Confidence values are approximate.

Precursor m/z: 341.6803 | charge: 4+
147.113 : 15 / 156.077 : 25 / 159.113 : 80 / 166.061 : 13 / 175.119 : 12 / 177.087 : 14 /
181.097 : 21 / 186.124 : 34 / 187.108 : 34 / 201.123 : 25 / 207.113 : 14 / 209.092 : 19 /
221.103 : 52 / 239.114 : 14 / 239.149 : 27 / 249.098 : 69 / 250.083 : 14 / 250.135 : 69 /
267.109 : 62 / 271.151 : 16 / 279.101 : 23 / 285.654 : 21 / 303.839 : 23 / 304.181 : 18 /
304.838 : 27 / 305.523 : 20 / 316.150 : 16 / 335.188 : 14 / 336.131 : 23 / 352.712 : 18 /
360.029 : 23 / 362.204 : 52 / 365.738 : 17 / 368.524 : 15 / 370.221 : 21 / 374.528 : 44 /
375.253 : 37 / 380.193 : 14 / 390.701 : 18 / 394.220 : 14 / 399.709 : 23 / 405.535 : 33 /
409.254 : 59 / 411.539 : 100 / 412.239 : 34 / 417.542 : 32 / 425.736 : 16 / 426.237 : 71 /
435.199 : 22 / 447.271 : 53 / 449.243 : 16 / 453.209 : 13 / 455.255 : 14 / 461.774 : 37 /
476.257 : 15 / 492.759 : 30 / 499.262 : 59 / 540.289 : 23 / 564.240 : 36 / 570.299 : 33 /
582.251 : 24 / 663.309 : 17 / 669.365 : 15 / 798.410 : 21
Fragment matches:
- 177.087: y2
- 250.135: y5 2+
- 285.654: y6 2+
- 316.150: int SVE
- 335.188: y7 2+
- 362.204: y4
- 374.528: y11 3+
- 380.193: b3
- 390.701: y8-H2O 2+
- 394.220: int AHGK
- 399.709: y8 2+
- 417.542: y12 3+
- 449.243: y9 2+
- 453.209: int EHSV
- 492.759: y10 2+
- 499.262: y5
- 570.299: y6
- 669.365: y7
- 798.410: y8
First choice: IEHSVEVAHGKAS (very strong, 99%)
Calculated monoisotopic mass: 1362.6892 Da | Matched intensity: 27% | Backbone bonds with an ion: 10 of 12 | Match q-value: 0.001 | Source protein: Lysosomal-associated transmembrane protein 5 (LAPTM5, Q13571) | Protein's organism: Homo sapiens | Precursor neutral mass: 1362.692 Da

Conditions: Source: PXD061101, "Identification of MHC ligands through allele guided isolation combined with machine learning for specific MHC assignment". In terms of species, the sample is from Homo sapiens. The sample: strain: LP-1; material: cell line MHC class I immunopeptides; extract: 35% acetonitrile C18 elution. Take into account that no protease digestion was applied to these peptides. Recorded with HCD fragmentation (instrument: Q Exactive).